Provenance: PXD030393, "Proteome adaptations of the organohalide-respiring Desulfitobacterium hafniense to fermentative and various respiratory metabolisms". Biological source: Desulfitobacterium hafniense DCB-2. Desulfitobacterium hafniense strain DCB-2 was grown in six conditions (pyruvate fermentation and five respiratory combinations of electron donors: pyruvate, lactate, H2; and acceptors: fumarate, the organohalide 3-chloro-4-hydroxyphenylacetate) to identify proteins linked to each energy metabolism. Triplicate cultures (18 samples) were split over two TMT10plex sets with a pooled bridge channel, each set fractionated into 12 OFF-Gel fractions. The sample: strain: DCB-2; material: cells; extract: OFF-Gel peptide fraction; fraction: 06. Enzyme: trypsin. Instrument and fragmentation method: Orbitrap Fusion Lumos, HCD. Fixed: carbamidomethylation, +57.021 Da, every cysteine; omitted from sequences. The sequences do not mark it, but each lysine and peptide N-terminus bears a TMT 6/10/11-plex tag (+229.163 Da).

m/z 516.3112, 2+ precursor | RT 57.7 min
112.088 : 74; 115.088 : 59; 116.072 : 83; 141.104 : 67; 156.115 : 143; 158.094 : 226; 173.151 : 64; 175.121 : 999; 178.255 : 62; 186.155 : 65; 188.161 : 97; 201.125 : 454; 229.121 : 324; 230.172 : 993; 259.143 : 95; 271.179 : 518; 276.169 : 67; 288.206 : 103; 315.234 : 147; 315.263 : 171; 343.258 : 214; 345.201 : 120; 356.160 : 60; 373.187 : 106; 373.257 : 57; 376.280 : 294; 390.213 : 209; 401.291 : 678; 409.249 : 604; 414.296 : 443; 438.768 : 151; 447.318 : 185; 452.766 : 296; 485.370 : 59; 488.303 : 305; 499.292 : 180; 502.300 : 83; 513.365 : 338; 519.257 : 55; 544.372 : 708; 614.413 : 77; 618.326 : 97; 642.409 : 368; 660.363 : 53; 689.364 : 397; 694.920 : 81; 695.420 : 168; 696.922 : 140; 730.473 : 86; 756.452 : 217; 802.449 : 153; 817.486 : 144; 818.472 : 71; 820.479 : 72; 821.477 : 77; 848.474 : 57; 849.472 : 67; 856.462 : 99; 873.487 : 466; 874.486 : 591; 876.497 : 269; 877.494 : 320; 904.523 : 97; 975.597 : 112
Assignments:
- y1 +R, 175.12
- y2 +T, 276.17
- y3 +N, 390.21
- y4 +E, 519.26
- y5 +V, 618.33
- y6 +A, 689.36
- b1 +I, 343.26
- b2 +A, 414.30
- b3 +V, 513.37
- b4 +E, 642.41
- b5 +N, 756.45
- y1-NH3, 158.09
- y2-NH3, 259.14
- y3-NH3, 373.19
- a1, 315.26
- a3, 485.37
- a4, 614.41
- imm R-NH3, 112.09
- intact tag, 230.17
First choice: IAVENTR 0.99
Modified residues: only the fixed ones | Formula: C41[13C]4H79N12[15N]O14 | Calculated monoisotopic mass: 1030.5974 Da | Error: +10.1 ppm | Share of listed intensity explained: 37% | Cleavages seen: 6 of 6 | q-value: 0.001 | Species: Desulfitobacterium hafniense | Precursor neutral mass: 1030.608 Da